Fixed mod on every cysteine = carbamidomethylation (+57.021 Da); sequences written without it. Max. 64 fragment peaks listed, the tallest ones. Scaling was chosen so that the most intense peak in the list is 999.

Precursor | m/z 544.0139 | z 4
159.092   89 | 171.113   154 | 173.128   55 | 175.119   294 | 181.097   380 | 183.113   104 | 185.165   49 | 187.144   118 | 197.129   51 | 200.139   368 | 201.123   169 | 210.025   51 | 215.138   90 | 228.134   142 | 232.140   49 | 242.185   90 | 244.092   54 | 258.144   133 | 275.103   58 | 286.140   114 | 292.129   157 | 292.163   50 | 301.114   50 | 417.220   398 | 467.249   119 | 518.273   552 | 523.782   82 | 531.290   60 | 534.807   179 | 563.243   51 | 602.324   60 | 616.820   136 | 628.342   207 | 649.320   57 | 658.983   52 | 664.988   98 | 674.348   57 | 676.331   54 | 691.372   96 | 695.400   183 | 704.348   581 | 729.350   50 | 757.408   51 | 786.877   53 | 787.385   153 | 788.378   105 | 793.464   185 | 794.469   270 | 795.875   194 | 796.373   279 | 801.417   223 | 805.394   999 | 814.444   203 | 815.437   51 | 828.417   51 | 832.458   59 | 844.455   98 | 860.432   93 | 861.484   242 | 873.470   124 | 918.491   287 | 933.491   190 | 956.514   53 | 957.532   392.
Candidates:
* YQYKDENGELKTWTGQGR (confidence 0.99)
Modifications: none; Monoisotopic mass: 2172.0236 Da; Share of listed intensity explained: 44%; Order not shown by the fragments: Y1-Q2, Y3-K4, D5-N7, G8-L10, G15-Q16
Ion assignments:
imm(W): 159.092
y1: 175.119
y2: 232.140
internal LK: 242.185
internal EN: 244.092
b2-NH3: 275.103
b2: 292.129
internal ENG: 301.114
y4: 417.220
y8^2: 467.249
y5: 518.273
y11^2: 616.820
y6: 704.348
y14-H2O^2: 786.877
y7-H2O: 787.385
y14^2: 795.875
y14^2+i: 796.373
y7: 805.394
y8: 933.491

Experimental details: For digestion, trypsin was used. Tandem mass spectra were obtained on Q Exactive HF by means of HCD fragmentation.